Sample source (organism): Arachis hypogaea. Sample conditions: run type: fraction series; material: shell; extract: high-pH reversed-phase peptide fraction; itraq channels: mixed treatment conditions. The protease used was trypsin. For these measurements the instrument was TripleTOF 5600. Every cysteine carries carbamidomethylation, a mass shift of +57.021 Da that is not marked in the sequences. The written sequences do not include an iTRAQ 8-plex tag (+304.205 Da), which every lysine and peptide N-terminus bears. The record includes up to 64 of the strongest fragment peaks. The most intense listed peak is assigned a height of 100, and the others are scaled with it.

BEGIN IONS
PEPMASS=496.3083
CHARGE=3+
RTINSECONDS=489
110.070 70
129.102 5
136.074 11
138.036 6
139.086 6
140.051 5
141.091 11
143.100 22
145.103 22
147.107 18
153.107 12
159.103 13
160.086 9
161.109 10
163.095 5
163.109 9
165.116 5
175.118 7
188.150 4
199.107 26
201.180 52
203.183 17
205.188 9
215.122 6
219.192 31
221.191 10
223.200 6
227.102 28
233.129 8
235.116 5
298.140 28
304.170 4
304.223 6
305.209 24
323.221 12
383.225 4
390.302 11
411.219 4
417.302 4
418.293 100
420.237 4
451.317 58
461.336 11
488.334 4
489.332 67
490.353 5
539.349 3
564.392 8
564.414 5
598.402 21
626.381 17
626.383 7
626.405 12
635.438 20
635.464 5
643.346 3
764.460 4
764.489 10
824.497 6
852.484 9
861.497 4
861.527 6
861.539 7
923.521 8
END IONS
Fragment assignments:
* 110.070 = Imm-H
* 199.107 = int PE-CO
* 227.102 = int PE
* 235.116 = int HP
* 298.140 = int PEA
* 305.209 = cleaved tag
* 390.302 = a1
* 411.219 = int PEAI
* 418.293 = b1
* 451.317 = y1
* 461.336 = a2
* 489.332 = b2
* 564.392 = y2
* 598.402 = a3
* 626.383 = b3
* 635.438 = y3
* 764.489 = y4
* 852.484 = b5
* 861.539 = y5
* 923.521 = b6
Proposed sequence: LAHPEAIK (prob. 99%)
Modifications: only the fixed ones; Matched intensity: 55%; Cleavages seen: 7 of 7; Neutral mass: 1485.903 Da; Order not shown by the fragments: none